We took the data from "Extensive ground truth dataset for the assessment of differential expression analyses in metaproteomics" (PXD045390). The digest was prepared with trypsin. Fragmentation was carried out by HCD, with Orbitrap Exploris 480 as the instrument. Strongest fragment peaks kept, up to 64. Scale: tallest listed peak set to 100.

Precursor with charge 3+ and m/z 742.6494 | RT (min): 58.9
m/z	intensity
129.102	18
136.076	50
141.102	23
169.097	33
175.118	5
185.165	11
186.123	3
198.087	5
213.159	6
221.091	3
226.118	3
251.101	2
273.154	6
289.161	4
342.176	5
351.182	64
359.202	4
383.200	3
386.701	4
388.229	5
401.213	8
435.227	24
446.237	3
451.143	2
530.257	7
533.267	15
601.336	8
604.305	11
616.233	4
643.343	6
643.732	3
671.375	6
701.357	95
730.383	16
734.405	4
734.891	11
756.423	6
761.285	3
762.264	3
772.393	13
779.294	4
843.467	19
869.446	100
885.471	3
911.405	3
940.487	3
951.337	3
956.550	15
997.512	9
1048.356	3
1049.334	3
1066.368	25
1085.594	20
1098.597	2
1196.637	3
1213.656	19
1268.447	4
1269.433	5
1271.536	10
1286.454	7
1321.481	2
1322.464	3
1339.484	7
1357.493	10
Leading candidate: GSGAGGNDYGDDYGAPAPASSPSR (confidence 55%) or GSAGGGNDYGDDYGAPAPASSPSR (confidence 35%)
What each peak is for the first candidate: y9+ (869.446) | y7+ (701.357) | y7++ (351.182) | immonium Y (136.076) | int. AP (169.097) | b12+ (1066.368) | y9++ (435.227) | int. AP-CO (141.102) | y5+ (533.267) | y8+ (772.393) | y6+ (604.305) | b15+ (1357.493) | y11+ (997.512) | b14+ (1286.454) | b15-H2O+ (1339.484) | y3-NH3+ (342.176) | b14-NH3+ (1269.433) | y1+ (175.118) | b14-H2O+ (1268.447) | b8+ (616.233) | b9+ (779.294) | y3+ (359.202) | y8++ (386.701) | y4+ (446.237) | b12-H2O+ (1048.356) | b11+ (951.337) | b9-H2O+ (761.285) | y10+ (940.487) | b9-NH3+ (762.264) | b12-NH3+ (1049.334) | int. YG (221.091) | int. GAP (226.118) | int. DYGD (451.143)